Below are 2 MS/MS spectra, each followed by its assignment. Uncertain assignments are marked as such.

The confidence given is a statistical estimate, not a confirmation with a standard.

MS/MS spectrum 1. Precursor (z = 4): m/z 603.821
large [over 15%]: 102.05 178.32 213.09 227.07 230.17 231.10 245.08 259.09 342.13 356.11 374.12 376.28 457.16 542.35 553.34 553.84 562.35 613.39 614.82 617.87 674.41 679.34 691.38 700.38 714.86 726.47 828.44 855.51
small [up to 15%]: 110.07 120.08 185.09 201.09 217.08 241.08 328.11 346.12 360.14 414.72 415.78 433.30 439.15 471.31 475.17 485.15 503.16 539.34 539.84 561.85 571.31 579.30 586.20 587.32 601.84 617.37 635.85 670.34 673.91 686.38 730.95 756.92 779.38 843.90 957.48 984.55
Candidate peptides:
- (tmt)-LQAALEEAEASLEHEEGK(tmt) (50%)
- (tmt)-IQAALEEAEASLEHEEGK(tmt) (50%)
Mass alone cannot separate the I and L versions.
Ion assignments for the first candidate: 102.05 is imm(E), 110.07 is imm(H), 230.17 is whole tag, 376.28 is y1, 414.72 is y5++, 433.30 is y2, 471.31 is b2, 542.35 is b3, 579.30 is y8++, 613.39 is b4, 614.82 is y9++, 670.34 is y10-H2O++, 679.34 is y10++, 691.38 is y4, 714.86 is y11++, 726.47 is b5, 779.38 is y12++, 828.44 is y5, 843.90 is y13++, 855.51 is b6, 957.48 is y6, 984.55 is b7

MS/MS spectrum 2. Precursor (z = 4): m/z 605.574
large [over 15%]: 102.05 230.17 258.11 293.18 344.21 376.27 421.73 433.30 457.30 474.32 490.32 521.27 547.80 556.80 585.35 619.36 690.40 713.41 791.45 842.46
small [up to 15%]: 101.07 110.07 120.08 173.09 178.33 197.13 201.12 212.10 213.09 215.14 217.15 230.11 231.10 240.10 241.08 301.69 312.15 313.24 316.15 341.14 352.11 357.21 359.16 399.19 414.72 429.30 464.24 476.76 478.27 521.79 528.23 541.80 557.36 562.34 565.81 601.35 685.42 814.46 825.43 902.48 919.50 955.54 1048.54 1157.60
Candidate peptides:
- (tmt)-NLQQEISDLTEQTAEGGK(tmt) (75%)
- another sequence or form (25%)
Ion assignments: 101.07 is imm(Q), 102.05 is imm(E), 173.09 is int. TA, 197.13 is int. LT-H2O, 201.12 is int. IS, 212.10 is int. QT-H2O, 213.09 is int. TE-H2O, 215.14 is int. LT, 217.15 is y2++, 230.11 is int. QT, 230.17 is whole tag, 231.10 is int. TE, 240.10 is int. QE-H2O, 258.11 is int. QE, 316.15 is int. ISD, 341.14 is int. TEQ-H2O, 344.21 is b1, 359.16 is int. TEQ, 376.27 is y1, 429.30 is a2, 433.30 is y2, 457.30 is b2, 490.32 is y3, 557.36 is a3, 585.35 is b3, 601.35 is y4-H2O, 619.36 is y4, 685.42 is a4, 690.40 is y5, 713.41 is b4, 791.45 is y6, 814.46 is a5, 825.43 is b5-NH3, 842.46 is b5, 902.48 is y7-NH3, 919.50 is y7, 955.54 is b6, 1048.54 is y8, 1157.60 is b8

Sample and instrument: Source organism: Mus musculus. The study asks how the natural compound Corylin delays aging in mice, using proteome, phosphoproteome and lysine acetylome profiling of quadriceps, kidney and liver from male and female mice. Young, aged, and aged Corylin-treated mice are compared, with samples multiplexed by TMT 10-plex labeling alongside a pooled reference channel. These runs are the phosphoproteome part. Sample conditions: strain: C57BL/6J; material: quadriceps muscle; extract: TiO2 phosphopeptide enrichment (acetyl-lysine flow-through); sex: female; mixed groups: young, aged, aged + Corylin, pooled reference. Protein cleavage by trypsin. The experiment used Orbitrap Fusion Lumos as its mass spectrometer.